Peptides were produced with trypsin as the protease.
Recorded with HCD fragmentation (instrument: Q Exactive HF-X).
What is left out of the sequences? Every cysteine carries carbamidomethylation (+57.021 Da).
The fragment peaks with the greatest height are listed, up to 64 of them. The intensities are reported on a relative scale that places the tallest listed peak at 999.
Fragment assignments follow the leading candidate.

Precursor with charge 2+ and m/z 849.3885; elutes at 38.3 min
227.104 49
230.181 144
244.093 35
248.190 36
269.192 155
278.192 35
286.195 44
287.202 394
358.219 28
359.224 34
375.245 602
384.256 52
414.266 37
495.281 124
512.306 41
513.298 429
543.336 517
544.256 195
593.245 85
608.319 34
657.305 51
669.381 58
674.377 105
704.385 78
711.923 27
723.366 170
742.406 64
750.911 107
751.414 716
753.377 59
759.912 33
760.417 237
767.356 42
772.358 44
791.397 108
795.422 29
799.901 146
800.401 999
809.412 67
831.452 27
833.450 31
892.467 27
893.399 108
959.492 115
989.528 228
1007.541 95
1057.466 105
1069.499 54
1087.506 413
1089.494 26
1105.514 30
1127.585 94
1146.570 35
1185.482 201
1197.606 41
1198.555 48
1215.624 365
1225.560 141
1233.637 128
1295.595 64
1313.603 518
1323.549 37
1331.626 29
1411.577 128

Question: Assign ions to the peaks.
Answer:
800.401 parent-H3PO4++
375.245 y3
1313.603 y13-H3PO4
543.336 y5
513.298 b5
1087.506 y11-H3PO4
287.202 b3
1185.482 y11
544.256 y11-H3PO4++
723.366 y14-H3PO4++
269.192 b3-H2O
230.181 internal-PK[+4.0251]
1225.560 b13-H3PO4
1411.577 y13
893.399 y9-H3PO4
1057.466 b11-H3PO4
593.245 y11++
669.381 y7-H3PO4
384.256 b4
657.305 y13-H3PO4++
227.104 internal-PE
772.358 y14++
767.356 y7
278.192 y2
359.224 internal-K[+4.0251]PE
833.450 b9-H3PO4
358.219 y3-NH3

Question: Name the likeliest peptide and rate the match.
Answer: GPK[+4.0251]PEPPGS[+79.9663]GS[+79.9663]PAPPR[+6.0201]
How sure: 0.99

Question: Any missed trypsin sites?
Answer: Missed sites: 0.

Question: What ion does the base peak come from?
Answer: That's parent-H3PO4++ at m/z 800.401, in other words the whole peptide after loss of phosphoric acid.